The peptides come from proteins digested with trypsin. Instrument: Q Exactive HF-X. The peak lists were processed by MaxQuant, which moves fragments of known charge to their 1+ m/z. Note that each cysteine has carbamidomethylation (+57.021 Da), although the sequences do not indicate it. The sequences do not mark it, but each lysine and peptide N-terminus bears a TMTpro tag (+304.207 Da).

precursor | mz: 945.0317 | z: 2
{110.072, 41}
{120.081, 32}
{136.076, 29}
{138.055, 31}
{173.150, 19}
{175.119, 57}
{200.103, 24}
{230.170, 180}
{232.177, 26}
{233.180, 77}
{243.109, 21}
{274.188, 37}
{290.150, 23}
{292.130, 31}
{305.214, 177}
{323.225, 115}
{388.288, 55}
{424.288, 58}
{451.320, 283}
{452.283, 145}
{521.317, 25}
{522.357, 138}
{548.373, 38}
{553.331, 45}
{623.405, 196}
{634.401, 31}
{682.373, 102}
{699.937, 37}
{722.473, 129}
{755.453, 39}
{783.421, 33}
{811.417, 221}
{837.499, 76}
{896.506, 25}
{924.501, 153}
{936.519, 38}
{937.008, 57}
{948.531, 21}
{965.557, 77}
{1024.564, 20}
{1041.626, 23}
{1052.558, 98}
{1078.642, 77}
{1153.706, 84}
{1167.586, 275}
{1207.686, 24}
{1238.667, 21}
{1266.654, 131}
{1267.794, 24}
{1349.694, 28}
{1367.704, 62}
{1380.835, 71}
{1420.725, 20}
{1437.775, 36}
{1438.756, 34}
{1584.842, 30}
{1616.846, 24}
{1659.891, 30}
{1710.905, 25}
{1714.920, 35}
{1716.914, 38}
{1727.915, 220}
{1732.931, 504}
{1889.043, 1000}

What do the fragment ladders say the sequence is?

The precursor has m/z 945.0317 and charge 2+, which gives a neutral mass of 1888.049 Da.

Series: y; read from: C-terminus; start: water plus a proton (19.018):
y1 451.320: +432.302 = K(+304.21)
y2 522.357: +71.037 = A
y3 623.405: +101.048 = T
y4 722.473: +99.068 = V
y5 837.499: +115.026 = D
y6 965.557: +128.058 = Q
y7 1078.642: +113.085 = L/I
y8 1207.686: +129.044 = E
y10 1437.775: +230.089 = a gap consistent with E + T, or M + V
From the final y ion to the full peptide (MH+): 451.28 = F with the terminal +304.21

Reading the b ions from the N-terminus, with a proton (1.007) as the start:
b1 452.283: +451.276 = F with the terminal +304.21
b2 553.331: +101.048 = T
b3 682.373: +129.042 = perhaps E
b4 811.417: +129.044 = E
b5 924.501: +113.084 = L/I
b6 1052.558: +128.057 = Q
b7 1167.586: +115.028 = D
b8 1266.654: +99.068 = V
b9 1367.704: +101.050 = T
Last b ion to MH+ minus water: 503.34 = a gap consistent with A + K(+304.21)

From these steps alone: FT[gap 129.042]ELQDVTAK. L stands for leucine or isoleucine, which have the same mass.

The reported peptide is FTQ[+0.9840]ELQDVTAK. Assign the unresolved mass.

Q[+0.9840] accounts for the 129.042 gap (calc. 129.043).
Peptide mass: 1888.044 Da (calculated).

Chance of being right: 0.99
Explained peaks:
ion	m/z
immonium F	120.081
intact tag	305.214
a1	424.288
y1	451.320
b1	452.283
y2	522.357
b2	553.331
y3	623.405
b3	682.373
y4	722.473
a4	783.421
b4	811.417
y5	837.499
a5	896.506
b5	924.501
precursor-NH3^2+	936.519
y6-NH3	948.531
y6	965.557
a6	1024.564
b6	1052.558
y7	1078.642
b7	1167.586
y8	1207.686
a8	1238.667
b8	1266.654
b9-H2O	1349.694
b9	1367.704
b10-H2O	1420.725
y10	1437.775
precursor	1889.043